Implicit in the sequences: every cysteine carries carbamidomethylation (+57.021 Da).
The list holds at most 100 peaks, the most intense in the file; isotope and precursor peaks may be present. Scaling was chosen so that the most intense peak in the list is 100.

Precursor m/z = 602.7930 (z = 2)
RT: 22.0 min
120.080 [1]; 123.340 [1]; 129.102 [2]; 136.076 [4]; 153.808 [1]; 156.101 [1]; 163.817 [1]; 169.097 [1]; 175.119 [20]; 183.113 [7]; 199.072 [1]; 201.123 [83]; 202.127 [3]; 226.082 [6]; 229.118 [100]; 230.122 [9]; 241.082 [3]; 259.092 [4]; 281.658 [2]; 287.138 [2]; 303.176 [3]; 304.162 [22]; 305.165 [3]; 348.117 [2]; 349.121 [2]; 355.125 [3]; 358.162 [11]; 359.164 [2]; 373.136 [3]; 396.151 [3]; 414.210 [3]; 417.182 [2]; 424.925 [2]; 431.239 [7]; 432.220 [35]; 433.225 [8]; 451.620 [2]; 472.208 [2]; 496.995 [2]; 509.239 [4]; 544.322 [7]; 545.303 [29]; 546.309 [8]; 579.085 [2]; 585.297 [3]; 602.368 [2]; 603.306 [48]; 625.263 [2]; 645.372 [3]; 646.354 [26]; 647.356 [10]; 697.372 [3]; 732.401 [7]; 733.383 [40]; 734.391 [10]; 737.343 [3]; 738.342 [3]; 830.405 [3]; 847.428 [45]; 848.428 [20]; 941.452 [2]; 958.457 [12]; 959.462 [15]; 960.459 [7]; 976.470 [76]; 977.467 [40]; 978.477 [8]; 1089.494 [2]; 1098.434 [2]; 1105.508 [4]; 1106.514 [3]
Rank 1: VEENSTLQQ(+0.98)R
P(correct): 0.80
Also possible: VEENSTLQ(+0.98)QR [0.15]
Too few site-determining ions to place the modification firmly.
Species: Homo sapiens
Peak assignments (top candidate):
175.119: y1
201.123: a2
202.127: a2 iso1
229.118: b2
230.122: b2 iso1
241.082: int(EE-H2O)
259.092: int(EE)
287.138: y2-NH3
304.162: y2
305.165: y2 iso1
355.125: int(EEN-H2O)
358.162: b3
359.164: b3 iso1
373.136: int(EEN)
414.210: y3-H2O
432.220: y3
433.225: y3 iso1
472.208: b4
545.303: y4
546.309: y4 iso1
646.354: y5
647.356: y5 iso1
733.383: y6
734.391: y6 iso1
830.405: y7-NH3
847.428: y7
848.428: y7 iso1
958.457: y8-H2O
976.470: y8
977.467: y8 iso1
978.477: y8 iso2
1105.508: y9
1106.514: y9 iso1

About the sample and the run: The sample derives from Homo sapiens. Digestion protease: trypsin. Fragmentation | HCD.